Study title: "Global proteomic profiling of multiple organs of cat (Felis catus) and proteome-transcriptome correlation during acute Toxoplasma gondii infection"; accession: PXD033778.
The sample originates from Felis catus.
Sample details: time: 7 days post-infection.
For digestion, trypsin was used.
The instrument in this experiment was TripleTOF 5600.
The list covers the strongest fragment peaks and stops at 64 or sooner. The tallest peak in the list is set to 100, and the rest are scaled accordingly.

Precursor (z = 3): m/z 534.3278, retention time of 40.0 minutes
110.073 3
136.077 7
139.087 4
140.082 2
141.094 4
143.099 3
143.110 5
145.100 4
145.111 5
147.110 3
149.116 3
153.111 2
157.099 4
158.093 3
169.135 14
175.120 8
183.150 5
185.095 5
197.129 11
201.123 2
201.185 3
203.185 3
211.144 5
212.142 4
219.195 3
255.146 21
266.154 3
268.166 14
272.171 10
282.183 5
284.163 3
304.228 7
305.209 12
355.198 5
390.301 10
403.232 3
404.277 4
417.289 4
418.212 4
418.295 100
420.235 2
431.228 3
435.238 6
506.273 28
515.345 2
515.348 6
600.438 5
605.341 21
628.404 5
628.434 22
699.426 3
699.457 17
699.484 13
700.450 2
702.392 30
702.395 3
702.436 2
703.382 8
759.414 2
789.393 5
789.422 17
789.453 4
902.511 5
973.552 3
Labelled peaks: y1 +R 175.120; y2 +P 272.171; y3 +Y 435.238; y4 +A 506.273; y5 +V 605.341; y6 +P 702.392; y7 +S 789.422; y8 +I 902.511; y9 +A 973.552; b1 +[+304.2054]-L 418.295; b2 +P 515.348; b3 +L 628.434; b4 +A 699.484; y1-NH3 158.093; y2-NH3 255.146; y3-NH3 418.212; a1 390.301; a3 600.438; int. PV-CO 169.135; int. PL-CO 183.150; int. PV 197.129; int. IS 201.123; int. PL 211.144; int. PVA 268.166; int. PLA 282.183; int. SPV 284.163; int. SPVA 355.198; int. PVAY 431.228; Y immonium 136.077
Leading candidate: [+304.2054]-LPLAISPVAYPR (99%)
Elemental formula: C69[13C]7H125N18[15N]O18; Calculated mass: 1599.9655 Da; Error: -2.5 ppm; Share of listed intensity explained: 72%; Bond coverage: 11 of 11; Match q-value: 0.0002; Protein: Tubulin--tyrosine ligase-like protein 12 SET-like domain-containing protein (TTLL12, A0ABI7ZRJ5); Taxon: Felis catus; Order taken from the database: none